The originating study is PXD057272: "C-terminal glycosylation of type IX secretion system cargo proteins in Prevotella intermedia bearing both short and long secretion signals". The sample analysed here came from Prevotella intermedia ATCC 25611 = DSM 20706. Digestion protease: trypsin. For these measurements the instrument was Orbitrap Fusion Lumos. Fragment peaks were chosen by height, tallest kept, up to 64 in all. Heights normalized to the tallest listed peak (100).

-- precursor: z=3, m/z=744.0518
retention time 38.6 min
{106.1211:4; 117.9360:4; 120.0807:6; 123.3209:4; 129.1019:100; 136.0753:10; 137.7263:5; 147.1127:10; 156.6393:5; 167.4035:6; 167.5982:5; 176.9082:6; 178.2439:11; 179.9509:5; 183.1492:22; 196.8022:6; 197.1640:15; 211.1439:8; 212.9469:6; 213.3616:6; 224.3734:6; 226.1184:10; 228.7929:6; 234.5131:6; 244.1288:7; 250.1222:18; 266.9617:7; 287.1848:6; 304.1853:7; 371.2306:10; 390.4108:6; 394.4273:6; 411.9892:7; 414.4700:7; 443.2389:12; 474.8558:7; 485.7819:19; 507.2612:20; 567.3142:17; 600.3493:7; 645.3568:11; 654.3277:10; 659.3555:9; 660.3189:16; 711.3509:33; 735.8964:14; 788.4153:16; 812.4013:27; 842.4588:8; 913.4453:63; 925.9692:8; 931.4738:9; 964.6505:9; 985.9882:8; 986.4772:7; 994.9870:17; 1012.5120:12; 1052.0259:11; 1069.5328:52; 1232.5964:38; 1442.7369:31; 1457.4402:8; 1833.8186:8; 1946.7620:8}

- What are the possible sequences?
  KIESSDKPIYGVTTGFGSLCK
Reliability: confident, 99%

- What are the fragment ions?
  immonium F at 120.0807 | y1-H2O at 129.1019 | immonium Y at 136.0753 | y1 at 147.1127 | internal PI-CO at 183.1492 | internal PI at 211.1439 | internal DK at 244.1288 | y2 at 250.1222 | b3 at 371.2306 | b8^2 at 443.2389 | y5 at 507.2612 | y6 at 654.3277 | b12^2 at 659.3555 | b6 at 660.3189 | y7 at 711.3509 | b7 at 788.4153 | y8 at 812.4013 | y9 at 913.4453 | b18-NH3^2 at 925.9692 | y19-H2O^2 at 985.9882 | y19-NH3^2 at 986.4772 | y19^2 at 994.9870 | y10 at 1012.5120 | y11 at 1069.5328 | y12 at 1232.5964 | y14 at 1442.7369

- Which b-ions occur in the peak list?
  b3, b6, b7, b8 and b12.

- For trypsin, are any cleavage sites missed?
  1: after K1.

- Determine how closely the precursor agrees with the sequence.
  Error in ppm: -0.7 (calculated m/z 744.0523).

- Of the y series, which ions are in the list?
  y1, y2, y5, y6, y7, y8, y9, y10, y11, y12, y14 and y19.